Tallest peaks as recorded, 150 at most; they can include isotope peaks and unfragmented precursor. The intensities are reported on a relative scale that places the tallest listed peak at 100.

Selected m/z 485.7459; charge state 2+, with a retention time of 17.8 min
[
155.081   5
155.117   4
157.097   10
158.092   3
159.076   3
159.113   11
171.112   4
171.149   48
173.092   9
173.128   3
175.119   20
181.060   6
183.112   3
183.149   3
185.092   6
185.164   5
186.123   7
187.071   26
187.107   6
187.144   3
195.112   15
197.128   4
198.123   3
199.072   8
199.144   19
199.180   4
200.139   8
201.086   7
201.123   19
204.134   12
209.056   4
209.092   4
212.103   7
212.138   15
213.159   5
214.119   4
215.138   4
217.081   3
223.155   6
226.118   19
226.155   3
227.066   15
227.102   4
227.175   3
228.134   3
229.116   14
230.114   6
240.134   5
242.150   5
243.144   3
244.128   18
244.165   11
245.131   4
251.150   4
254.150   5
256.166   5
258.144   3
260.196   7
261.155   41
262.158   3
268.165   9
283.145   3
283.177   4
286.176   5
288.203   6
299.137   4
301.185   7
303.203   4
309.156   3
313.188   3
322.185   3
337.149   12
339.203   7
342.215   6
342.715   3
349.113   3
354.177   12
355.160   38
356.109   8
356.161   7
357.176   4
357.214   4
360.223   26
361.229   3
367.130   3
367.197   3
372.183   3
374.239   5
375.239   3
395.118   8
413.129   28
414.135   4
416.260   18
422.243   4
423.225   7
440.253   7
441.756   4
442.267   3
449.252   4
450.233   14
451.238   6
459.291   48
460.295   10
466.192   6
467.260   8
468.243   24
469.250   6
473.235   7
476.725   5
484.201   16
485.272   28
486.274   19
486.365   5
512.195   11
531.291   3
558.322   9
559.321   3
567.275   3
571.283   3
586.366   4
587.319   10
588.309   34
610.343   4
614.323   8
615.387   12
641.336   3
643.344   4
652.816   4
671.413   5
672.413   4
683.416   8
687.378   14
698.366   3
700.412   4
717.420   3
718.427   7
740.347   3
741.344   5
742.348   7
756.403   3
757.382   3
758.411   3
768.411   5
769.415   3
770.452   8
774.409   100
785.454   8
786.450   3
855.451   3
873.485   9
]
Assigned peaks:
199.072  a2+
209.056  b2-H2O+
227.066  b2+
243.144  y2-H2O+
244.128  y2-NH3+
245.131  y2-NH3+ iso1
256.166  internal GVV
261.155  y2+
262.158  y2+ iso1
313.188  internal VVN
342.215  y3-H2O+
356.109  b3+
360.223  y3+
361.229  y3+ iso1
395.118  b4-H2O+
413.129  b4+
414.135  b4+ iso1
442.267  y4-NH3+
459.291  y4+
460.295  y4+ iso1
484.201  a5+
512.195  b5+
615.387  y6+
Assignment: [Gln->pyro-Glu]-QDEGVVVNK - 99%
Mods: cyclisation to pyroglutamate on the N-terminus | Elemental formula: C41H67N11O16 | Calculated mass: 969.4767 Da | Precursor mass error: +0.5 ppm | Bond coverage: 6 of 8 | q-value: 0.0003 | Neutral mass: 969.477 Da | Order taken from the database: Q1-D2, N8-K9

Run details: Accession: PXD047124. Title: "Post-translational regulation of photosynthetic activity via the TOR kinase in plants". The sample was sourced from Nicotiana benthamiana. Experimental condition: material: leaf; treatment: biotin labelling; time: 30 min; extract: streptavidin enrichment of biotinylated proteins. Enzyme used for proteolysis: trypsin. The measurements used Q Exactive as the mass spectrometer and HCD for fragmentation.